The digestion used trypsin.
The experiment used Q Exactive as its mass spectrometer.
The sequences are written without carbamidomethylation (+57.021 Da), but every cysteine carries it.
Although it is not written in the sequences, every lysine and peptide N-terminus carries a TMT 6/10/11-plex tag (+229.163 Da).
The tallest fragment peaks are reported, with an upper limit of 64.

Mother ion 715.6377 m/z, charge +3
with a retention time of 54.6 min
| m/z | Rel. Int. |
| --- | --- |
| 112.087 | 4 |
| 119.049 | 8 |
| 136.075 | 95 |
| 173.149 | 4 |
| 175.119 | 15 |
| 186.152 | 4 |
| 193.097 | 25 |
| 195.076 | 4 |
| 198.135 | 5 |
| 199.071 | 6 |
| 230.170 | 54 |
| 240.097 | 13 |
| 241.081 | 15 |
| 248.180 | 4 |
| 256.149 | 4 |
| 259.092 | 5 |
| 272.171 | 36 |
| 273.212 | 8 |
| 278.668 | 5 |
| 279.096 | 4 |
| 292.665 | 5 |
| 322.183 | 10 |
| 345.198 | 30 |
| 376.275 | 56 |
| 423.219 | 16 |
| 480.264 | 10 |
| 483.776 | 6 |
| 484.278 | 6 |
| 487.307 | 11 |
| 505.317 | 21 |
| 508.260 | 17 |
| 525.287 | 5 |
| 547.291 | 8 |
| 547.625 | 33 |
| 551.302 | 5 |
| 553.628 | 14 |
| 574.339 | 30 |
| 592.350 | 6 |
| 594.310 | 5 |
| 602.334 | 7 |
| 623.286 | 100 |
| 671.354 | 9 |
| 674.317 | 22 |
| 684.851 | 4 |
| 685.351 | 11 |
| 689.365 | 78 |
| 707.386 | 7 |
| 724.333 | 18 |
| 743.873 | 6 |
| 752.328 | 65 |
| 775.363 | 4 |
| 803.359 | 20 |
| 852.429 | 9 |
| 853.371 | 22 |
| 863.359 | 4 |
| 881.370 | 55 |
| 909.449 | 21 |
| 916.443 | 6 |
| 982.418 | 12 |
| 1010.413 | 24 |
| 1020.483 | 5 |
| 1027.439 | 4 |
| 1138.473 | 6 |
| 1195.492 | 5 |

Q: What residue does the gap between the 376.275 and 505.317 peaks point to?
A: The difference is 129.042, which corresponds to glutamate (E), residue mass 129.043.

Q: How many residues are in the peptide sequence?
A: Residue count: 13.

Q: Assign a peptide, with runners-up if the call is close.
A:
1. DYDEEEQGYDS[Phospho]EK (confidence 99%)

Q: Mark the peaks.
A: imm Y (136.08) | whole tag (230.17) | int EE-H2O (241.08) | int EE (259.09) | int YD (279.10) | b1 (345.20) | y1 (376.28) | a2 (480.26) | y2-H2O (487.31) | y2 (505.32) | b2 (508.26) | y3-H3PO4 (574.34) | b3 (623.29) | y4-H3PO4 (689.37) | a4 (724.33) | b4 (752.33) | y5-H3PO4 (852.43) | a5 (853.37) | b5-H2O (863.36) | b5 (881.37) | y6-H3PO4 (909.45) | a6 (982.42) | b6 (1010.41) | b7 (1138.47) | b8 (1195.49)

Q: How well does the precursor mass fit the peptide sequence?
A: The calculated m/z comes out at 715.6365, for an error of +1.7 ppm.